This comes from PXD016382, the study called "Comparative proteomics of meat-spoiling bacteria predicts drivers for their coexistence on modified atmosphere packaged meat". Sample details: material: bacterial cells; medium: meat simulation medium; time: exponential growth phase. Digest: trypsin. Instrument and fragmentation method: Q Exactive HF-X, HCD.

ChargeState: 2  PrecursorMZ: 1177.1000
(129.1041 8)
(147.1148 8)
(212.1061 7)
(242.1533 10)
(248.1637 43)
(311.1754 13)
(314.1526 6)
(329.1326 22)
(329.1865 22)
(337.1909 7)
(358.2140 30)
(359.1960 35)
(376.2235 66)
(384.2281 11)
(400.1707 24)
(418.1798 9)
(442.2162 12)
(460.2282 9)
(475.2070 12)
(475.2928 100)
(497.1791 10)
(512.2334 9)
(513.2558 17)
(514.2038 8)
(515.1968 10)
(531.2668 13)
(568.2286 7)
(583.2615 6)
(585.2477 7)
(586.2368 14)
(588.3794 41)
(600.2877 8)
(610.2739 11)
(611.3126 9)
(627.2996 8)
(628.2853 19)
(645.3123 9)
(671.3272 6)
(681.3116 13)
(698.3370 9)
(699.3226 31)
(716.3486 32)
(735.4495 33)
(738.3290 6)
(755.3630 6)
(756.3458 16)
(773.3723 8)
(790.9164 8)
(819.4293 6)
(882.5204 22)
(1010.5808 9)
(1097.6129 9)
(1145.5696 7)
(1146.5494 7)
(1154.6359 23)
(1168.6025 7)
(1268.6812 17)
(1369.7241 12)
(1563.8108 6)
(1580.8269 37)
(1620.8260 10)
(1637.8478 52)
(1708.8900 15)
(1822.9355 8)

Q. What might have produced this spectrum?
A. GALSMANAGPNTNGSQFFIVQTK
Reliability: confident, 99%
Could also be: none

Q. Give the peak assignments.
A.
  147.1148 y1
  248.1637 y2
  376.2235 y3
  475.2928 y4
  588.3794 y5
  735.4495 y6
  882.5204 y7
  1010.5808 y8
  1097.6129 y9
  1154.6359 y10
  1268.6812 y11
  1369.7241 y12
  1580.8269 y14
  790.9164 y14^2+
  1637.8478 y15
  819.4293 y15^2+
  1708.8900 y16
  1822.9355 y17
  242.1533 b3
  329.1865 b4
  460.2282 b5
  531.2668 b6
  645.3123 b7
  716.3486 b8
  773.3723 b9
  129.1041 y1-H2O
  358.2140 y3-H2O
  359.1960 y3-NH3
  1563.8108 y14-NH3
  1620.8260 y15-NH3
  311.1754 b4-H2O
  442.2162 b5-H2O
  513.2558 b6-H2O
  627.2996 b7-H2O
  628.2853 b7-NH3
  698.3370 b8-H2O
  699.3226 b8-NH3
  755.3630 b9-H2O
  756.3458 b9-NH3
  212.1061 int. PN
  314.1526 int. ANAG

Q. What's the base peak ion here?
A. You are looking at y4 at m/z 475.2928, which corresponds to the last 4 residues (VQTK), charge 1+.

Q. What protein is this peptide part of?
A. Peptidyl-prolyl cis-trans isomerase (KII88_01565, A0AB35FX28, Leuconostoc gelidum), residues 98 to 120 (not unique: other genes encoding it, 1).

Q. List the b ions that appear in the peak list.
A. b3, b4, b5, b6, b7, b8 and b9.